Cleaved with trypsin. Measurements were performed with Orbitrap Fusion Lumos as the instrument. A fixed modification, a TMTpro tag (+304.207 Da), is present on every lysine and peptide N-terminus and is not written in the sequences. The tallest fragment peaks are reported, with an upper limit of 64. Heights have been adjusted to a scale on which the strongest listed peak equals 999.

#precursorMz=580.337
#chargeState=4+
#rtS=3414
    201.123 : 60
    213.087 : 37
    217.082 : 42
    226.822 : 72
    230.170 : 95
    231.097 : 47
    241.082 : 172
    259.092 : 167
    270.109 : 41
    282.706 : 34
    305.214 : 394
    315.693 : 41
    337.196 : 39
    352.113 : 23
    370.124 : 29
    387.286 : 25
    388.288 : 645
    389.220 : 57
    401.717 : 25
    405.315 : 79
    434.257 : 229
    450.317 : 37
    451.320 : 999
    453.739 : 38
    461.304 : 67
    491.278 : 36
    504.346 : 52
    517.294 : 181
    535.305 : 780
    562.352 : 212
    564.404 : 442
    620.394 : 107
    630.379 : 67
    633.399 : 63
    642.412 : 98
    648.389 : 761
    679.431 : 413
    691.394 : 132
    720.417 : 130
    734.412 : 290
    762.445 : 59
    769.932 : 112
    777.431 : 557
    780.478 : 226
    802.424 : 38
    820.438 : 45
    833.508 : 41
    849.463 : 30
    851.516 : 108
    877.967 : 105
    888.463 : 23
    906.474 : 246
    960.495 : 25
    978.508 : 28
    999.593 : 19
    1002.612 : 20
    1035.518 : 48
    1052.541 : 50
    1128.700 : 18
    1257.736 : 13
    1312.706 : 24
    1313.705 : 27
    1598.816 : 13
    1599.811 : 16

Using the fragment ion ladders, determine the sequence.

Since the precursor at m/z 580.337 has charge 4+, its neutral mass is 2317.319 Da.

Starting from water plus a proton (19.018), the y series reads from the C-terminus:
y1 451.320: +432.302 = K(+304.21)
y2 564.404: +113.084 = L/I
y3 679.431: +115.027 = D
y4 780.478: +101.047 = T
y5 851.516: +71.038 = A
MH+ minus the last y ion: 1466.81 = unidentified residues

b series (read from the N-terminus; start 1.007, a proton):
b1 434.257: +433.250 = E with the terminal +304.21
b2 535.305: +101.048 = T
b3 648.389: +113.084 = L/I
b4 777.431: +129.042 = E
b5 906.474: +129.043 = E
b6 1035.518: +129.044 = E

Across the two ladders, b 1035.518 to the complement of y 851.516: 432.30 = K(+304.21)

The matched peptide reads ETLEEEKATDIK and has a calculated mass of 2317.320 Da. Caveat: nothing in these steps tells L from I.

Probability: 99%
Fragment assignments: internal TD 217.082, internal EE-28 231.097, internal EE-18 241.082, internal EE 259.092, y2(2+) 282.706, cleaved tag 305.214, b1 434.257, y1 451.320, internal KA 504.346, b2-18 517.294, b2 535.305, internal EK 562.352, y2 564.404, a3 620.394, b3-18 630.379, y6(2+) 642.412, b3 648.389, y3 679.431, internal EEK 691.394, internal KATD 720.417, b7(2+) 734.412, y8-18(2+) 762.445, b8(2+) 769.932, b4 777.431, y4 780.478, internal EEEK 820.438, y5-18 833.508, y5 851.516, b10(2+) 877.967, b5-18 888.463, b5 906.474, b6 1035.518